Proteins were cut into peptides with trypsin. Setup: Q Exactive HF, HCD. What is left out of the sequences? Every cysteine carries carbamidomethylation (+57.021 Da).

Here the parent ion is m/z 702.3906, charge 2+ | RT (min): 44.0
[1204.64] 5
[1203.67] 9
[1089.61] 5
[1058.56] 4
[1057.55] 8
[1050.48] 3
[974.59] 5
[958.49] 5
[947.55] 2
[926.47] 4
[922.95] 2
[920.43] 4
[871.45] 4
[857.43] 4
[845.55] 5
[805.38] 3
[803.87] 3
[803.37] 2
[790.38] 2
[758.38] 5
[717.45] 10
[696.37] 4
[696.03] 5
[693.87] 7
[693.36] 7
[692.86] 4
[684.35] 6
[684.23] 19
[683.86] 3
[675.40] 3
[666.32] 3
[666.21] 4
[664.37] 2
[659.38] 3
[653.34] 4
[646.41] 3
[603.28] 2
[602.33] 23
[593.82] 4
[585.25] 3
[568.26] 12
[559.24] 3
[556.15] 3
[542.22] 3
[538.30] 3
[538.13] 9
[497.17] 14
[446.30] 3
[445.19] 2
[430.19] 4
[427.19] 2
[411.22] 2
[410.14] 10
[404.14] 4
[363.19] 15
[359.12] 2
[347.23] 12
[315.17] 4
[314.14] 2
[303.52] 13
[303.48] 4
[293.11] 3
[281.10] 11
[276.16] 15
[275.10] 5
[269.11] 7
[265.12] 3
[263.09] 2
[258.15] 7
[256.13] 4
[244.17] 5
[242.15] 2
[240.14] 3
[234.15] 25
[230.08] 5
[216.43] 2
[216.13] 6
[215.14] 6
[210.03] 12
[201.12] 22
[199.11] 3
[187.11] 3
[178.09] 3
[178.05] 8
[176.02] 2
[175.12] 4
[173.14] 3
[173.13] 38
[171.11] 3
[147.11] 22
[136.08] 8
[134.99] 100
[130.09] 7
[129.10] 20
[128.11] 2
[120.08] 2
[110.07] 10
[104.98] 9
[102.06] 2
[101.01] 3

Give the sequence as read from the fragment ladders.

The precursor m/z of 702.3906 at charge 2+ translates to a neutral mass of 1402.767 Da.

Reading from the C-terminal end, the y series starts at water plus a proton (19.018):
y1 147.11: +128.09 = K
y2 234.15: +87.04 = S
y3 347.23: +113.08 = L/I
y4 446.30: +99.07 = V
y6 646.41: +200.11 = maybe L/I + S, or T + V; order not shown
y7 717.45: +71.04 = A
y8 845.55: +128.10 = K
y9 974.59: +129.04 = E
y10 1089.61: +115.02 = D
y11 1203.67: +114.06 = N
From the last y ion to the whole peptide (MH+): 200.10 = maybe L/I + S, or T + V; order not shown

Here is the b series, read from the N-terminus and starting from a proton (1.007):
b2 201.12: +200.11 = maybe L/I + S, or T + V; order not shown
b3 315.17: +114.05 = N
b4 430.19: +115.02 = D
b5 559.24: +129.05 = E
b7 758.38: +199.14 = maybe A + K; order not shown
b9 958.49: +200.11 = maybe L/I + S, or T + V; order not shown
b10 1057.55: +99.06 = V
Beyond the last b ion, up to the whole peptide (MH+, less water): 328.21 = residues left unassigned

Result: (200.11 Da)NDEKA(200.11 Da)VLSK, incomplete where a mass is shown. L = Leu or Ile.

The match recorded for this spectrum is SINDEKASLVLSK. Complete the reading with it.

- SI: calculated 200.116, observed 200.11
- SL: calculated 200.116, observed 200.11
Calculated mass 1402.767 Da; observed 1402.767 Da.

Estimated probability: 0.99
Assigned peaks: 102.06 -> immonium E, 129.10 -> y1-H2O, 130.09 -> y1-NH3, 147.11 -> y1, 173.13 -> a2, 201.12 -> b2, 216.13 -> y2-H2O, 234.15 -> y2, 315.17 -> b3, 347.23 -> y3, 359.12 -> int. NDE, 430.19 -> b4, 446.30 -> y4, 559.24 -> b5, 593.82 -> y11-NH3^2, 602.33 -> y11^2, 646.41 -> y6, 693.87 -> prec-NH3^2, 717.45 -> y7, 758.38 -> b7, 845.55 -> y8, 958.49 -> b9, 974.59 -> y9, 1057.55 -> b10, 1089.61 -> y10, 1203.67 -> y11